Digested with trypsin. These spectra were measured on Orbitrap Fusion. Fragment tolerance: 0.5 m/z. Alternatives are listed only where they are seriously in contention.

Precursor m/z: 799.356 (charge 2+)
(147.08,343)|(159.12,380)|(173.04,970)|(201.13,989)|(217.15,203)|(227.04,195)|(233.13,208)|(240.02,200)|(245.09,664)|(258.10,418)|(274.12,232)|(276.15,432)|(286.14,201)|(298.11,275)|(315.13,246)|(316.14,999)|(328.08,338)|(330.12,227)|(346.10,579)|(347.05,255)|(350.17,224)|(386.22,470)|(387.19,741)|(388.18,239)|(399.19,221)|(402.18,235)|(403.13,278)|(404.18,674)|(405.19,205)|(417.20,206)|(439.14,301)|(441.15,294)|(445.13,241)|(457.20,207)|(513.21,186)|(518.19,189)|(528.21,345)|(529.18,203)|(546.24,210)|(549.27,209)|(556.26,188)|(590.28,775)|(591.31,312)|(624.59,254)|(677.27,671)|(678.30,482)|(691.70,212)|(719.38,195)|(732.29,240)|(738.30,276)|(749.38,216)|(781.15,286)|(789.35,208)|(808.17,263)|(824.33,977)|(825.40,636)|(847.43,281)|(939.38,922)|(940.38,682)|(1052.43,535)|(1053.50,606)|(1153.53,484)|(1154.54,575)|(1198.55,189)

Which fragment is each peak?
147.08 = y1+ +K, 276.15 = y2+ +E, 404.18 = y3+ +Q, 590.28 = y4+ +W, 677.27 = y5+ +S, 824.33 = y6+ +F, 939.38 = y7+ +D, 1052.43 = y8+ +L, 1153.53 = y9+ +T, 201.13 = b2+ +AE, 316.14 = b3+ +D, 445.13 = b4+ +E, 546.24 = b5+ +T, 298.11 = b3-H2O+, 528.21 = b5-H2O+, 173.04 = a2+, 417.20 = a4+, 518.19 = a5+, 159.12 = immonium W, 405.19 = y3+ 13C, 591.31 = y4+ 13C, 825.40 = y6+ 13C, 940.38 = y7+ 13C

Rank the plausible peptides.
AEDETLDFSWQEK (0.99)

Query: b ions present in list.
b2, b3, b4 and b5.

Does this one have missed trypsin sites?
It has none.

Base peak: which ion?
Ion b3+ is the peak at m/z 316.14: the first 3 residues (AED), charge 1+.